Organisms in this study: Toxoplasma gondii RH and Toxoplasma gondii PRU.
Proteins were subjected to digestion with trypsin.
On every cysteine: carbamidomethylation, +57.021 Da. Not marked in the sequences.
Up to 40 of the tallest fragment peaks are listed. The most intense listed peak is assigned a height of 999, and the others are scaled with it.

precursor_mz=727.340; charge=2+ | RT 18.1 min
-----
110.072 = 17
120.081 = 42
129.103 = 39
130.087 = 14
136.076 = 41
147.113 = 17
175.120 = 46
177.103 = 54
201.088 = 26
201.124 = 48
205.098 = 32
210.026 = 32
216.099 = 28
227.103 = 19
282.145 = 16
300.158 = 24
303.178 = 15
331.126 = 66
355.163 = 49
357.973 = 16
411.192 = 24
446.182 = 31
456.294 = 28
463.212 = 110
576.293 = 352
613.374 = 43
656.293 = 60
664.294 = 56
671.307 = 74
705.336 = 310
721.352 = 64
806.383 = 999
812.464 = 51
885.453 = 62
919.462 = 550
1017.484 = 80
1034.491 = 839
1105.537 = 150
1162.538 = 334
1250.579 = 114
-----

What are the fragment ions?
[(120.08, "imm(F)"), (175.12, "y(1)"), (177.10, "a(2)"), (205.10, "b(2)"), (216.10, "int SGA"), (300.16, "int ADL"), (303.18, "y(2)"), (331.13, "int SGAD"), (446.18, "y(3)-NH3"), (463.21, "y(3)"), (576.29, "y(4)"), (705.34, "y(5)"), (806.38, "y(6)"), (919.46, "y(7)"), (1017.48, "y(8)-NH3"), (1034.49, "y(8)"), (1105.54, "y(9)"), (1162.54, "y(10)")]

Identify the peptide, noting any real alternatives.
1) GFSGADLTEICQR, confident

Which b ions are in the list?
b2.

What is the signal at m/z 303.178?
The annotation at m/z 303.178 is y(2), which stands for the last 2 residues (QR), charge 1+.

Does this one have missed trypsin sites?
The peptide contains none.